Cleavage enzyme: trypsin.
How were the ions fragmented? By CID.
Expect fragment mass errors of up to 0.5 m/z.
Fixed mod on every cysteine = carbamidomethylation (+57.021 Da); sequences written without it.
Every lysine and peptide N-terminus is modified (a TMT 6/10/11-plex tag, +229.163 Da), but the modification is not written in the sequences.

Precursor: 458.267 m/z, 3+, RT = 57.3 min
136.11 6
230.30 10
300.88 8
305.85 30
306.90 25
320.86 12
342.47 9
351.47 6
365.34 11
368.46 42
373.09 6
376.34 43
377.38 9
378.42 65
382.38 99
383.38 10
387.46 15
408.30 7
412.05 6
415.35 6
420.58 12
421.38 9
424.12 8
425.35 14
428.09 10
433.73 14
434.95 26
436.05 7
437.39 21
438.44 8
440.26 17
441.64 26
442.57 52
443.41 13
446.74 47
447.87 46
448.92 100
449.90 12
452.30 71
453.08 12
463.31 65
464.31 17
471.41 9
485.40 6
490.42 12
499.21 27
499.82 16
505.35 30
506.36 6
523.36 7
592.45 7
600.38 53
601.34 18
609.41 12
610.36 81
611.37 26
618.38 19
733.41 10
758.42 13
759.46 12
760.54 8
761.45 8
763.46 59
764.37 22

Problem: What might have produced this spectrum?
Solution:
- FLQYESK | very strong, 99%

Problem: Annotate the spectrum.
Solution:
  376.34 y1 +K
  463.31 y2 +S
  592.45 y3 +E
  378.42 y4++ +Y
  442.57 y5++ +Q
  618.38 b3 +FLQ
  600.38 b3-H2O
  382.38 b4-H2O++
  446.74 b5-H2O++
  490.42 b2 or b6-H2O++
  499.21 b6++ or y6++
  452.30 prec-H2O+++
  136.11 immonium Y
  464.31 y2 13C
  601.34 b3-H2O 13C

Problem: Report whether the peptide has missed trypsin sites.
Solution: No, none.